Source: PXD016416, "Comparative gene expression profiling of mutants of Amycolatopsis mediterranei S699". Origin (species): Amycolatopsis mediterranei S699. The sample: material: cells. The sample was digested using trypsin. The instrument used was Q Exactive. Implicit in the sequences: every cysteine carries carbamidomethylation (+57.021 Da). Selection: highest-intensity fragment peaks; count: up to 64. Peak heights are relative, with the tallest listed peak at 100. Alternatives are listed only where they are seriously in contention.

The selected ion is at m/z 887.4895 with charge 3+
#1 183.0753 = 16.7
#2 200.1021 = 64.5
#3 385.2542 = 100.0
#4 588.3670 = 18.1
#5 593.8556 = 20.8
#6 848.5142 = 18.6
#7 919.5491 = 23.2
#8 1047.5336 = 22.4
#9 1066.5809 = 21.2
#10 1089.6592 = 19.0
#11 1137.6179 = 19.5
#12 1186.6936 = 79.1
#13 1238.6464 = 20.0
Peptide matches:
- YKDLLVAEDPATASPGLAFLLGTVAK (tentative, 60%)
Peaks accounted for: 1186.6936 is y12; 919.5491 is y9; 1047.5336 is b9; 593.8556 is y12 2+; 1089.6592 is y11; 848.5142 is y8; 588.3670 is y6